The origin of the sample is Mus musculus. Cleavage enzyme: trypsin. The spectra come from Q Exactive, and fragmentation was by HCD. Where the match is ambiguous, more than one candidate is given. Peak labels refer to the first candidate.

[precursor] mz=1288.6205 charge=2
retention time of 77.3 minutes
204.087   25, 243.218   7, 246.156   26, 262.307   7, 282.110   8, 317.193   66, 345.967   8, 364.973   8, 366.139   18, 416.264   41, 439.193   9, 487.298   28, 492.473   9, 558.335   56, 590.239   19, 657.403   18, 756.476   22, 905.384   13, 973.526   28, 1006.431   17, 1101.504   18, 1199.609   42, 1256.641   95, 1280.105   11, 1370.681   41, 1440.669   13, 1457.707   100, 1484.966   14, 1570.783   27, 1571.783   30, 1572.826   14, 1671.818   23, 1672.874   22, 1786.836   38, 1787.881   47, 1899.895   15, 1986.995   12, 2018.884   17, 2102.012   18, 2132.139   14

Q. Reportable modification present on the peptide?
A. Yes, the peptide bears carbamidomethylation on C19.

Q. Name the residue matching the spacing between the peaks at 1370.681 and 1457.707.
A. gap=87.026; residue=serine (S); residue mass=87.032

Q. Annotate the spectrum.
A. 246.156 -> y2 +AR | 317.193 -> y3 +A | 416.264 -> y4 +V | 487.298 -> y5 +A | 558.335 -> y6 +A | 657.403 -> y7 +V | 756.476 -> y8 +V | 973.526 -> y10 +GC(+57.02) | 1199.609 -> y12 +PE | 1256.641 -> y13 +G | 1370.681 -> y14 +N | 1457.707 -> y15 +S | 1570.783 -> y16 +L | 1986.995 -> y20 | 2102.012 -> y21 +D | 590.239 -> b7 | 905.384 -> b10 +SLD | 1006.431 -> b11 +T | 2018.884 -> b21 | 1101.504 -> b12-18 | 1280.105 -> prec-17^2 | 1571.783 -> y16+i

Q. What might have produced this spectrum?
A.
* GAASSTDSLDTLSNGPEGC(+57.02)VVAAVAAR | 99%

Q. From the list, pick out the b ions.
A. b7, b10, b11 and b21.

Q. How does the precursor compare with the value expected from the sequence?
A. theoretical_mz=1288.6165; error=+3.1 ppm.

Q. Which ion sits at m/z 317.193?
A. The peak at m/z 317.193 is the ion y3, which here means the last 3 residues (AAR), charge 1+.